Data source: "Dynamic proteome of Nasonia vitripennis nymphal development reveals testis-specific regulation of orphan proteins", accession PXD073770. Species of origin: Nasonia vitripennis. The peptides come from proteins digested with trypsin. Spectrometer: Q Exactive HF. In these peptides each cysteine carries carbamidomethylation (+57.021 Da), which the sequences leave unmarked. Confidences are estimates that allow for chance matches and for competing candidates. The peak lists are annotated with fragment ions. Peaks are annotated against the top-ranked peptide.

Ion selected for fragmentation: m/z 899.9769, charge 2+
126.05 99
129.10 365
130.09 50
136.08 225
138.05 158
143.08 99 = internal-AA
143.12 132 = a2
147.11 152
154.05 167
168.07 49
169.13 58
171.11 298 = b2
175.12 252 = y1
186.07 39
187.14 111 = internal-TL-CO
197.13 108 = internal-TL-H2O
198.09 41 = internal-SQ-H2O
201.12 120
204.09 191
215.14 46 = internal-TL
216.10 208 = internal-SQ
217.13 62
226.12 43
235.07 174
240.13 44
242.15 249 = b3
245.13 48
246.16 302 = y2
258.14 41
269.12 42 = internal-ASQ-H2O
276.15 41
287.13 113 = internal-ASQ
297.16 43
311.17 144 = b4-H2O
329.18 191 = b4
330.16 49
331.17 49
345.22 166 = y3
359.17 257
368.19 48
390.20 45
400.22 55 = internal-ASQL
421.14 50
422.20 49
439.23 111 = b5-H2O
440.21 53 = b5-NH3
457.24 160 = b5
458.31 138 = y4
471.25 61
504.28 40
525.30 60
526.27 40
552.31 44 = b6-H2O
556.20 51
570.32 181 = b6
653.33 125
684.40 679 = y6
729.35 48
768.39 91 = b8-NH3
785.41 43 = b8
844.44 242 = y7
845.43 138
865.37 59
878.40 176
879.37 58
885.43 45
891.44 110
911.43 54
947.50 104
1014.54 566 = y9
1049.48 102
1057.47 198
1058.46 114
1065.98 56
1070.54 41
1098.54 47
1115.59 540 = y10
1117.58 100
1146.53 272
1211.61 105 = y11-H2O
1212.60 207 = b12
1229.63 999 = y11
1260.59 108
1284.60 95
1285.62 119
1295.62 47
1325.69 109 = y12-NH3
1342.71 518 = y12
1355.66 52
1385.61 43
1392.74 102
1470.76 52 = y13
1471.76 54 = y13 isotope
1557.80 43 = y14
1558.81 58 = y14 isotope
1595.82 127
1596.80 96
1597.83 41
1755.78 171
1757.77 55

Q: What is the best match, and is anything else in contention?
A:
1. VAASQLNTLGCPELVAR [near certain, 99%]

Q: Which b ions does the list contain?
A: b2, b3, b4, b5, b6, b8 and b12.

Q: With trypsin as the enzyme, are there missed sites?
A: Missed sites: 0.

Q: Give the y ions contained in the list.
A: y1, y2, y3, y4, y6, y7, y9, y10, y11, y12, y13 and y14.